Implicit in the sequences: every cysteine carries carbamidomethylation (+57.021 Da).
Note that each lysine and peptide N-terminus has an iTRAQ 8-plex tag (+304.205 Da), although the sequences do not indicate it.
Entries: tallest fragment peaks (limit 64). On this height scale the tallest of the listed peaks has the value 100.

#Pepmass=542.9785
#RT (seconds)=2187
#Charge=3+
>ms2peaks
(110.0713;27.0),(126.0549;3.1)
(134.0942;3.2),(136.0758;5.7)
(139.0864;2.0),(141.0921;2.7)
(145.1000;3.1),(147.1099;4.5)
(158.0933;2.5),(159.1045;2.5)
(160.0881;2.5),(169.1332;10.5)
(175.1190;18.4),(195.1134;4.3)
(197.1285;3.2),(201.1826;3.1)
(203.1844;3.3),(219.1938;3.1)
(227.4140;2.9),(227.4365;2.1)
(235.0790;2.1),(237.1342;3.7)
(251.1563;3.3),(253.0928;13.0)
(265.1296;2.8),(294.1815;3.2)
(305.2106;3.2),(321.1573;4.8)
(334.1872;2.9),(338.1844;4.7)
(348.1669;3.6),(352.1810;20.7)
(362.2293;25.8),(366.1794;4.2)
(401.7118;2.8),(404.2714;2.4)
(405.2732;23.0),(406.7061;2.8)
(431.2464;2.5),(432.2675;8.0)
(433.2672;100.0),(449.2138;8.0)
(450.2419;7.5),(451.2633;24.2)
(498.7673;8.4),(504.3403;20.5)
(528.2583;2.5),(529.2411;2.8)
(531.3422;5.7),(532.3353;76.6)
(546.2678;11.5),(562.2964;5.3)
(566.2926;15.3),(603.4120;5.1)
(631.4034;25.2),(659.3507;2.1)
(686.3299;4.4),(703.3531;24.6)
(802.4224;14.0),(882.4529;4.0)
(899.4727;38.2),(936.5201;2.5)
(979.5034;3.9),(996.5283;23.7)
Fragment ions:
* 110.0713 = Imm-H
* 136.0758 = Imm-Y
* 158.0933 = y1-NH3
* 169.1332 = internal VP-CO
* 175.1190 = y1
* 195.1134 = internal PP
* 197.1285 = internal VP
* 237.1342 = internal VH
* 253.0928 = internal HD
* 294.1815 = internal VPP
* 305.2106 = intact tag
* 321.1573 = y2-NH3
* 334.1872 = internal PVH
* 338.1844 = y2
* 352.1810 = y5++
* 362.2293 = b1
* 366.1794 = internal HDI
* 401.7118 = y6++
* 405.2732 = a2
* 433.2672 = b2
* 449.2138 = internal PVHD
* 450.2419 = y7++
* 451.2633 = y3
* 498.7673 = y8++
* 504.3403 = a3
* 529.2411 = internal HDIY
* 532.3353 = b3
* 546.2678 = internal PPVHD
* 562.2964 = internal PVHDI
* 566.2926 = y4
* 603.4120 = a4
* 631.4034 = b4
* 659.3507 = internal PPVHDI
* 686.3299 = y5-NH3
* 703.3531 = y5
* 802.4224 = y6
* 882.4529 = y7-NH3
* 899.4727 = y7
* 979.5034 = y8-NH3
* 996.5283 = y8
Possible identities: {"GAVVPPVHDIYR": "almost certain, 99%"}
PTMs: only the fixed ones
Bond coverage: 11 of 11
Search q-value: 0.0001

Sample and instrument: Organism: Capra hircus. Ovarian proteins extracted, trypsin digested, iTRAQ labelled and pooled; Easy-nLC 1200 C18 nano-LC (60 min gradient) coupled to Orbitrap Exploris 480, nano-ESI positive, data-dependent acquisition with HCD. Sample details: strain: Anhui white goat; material: ovary; itraq mix: prepubertal and pubertal ovaries. Proteins were cut into peptides with trypsin.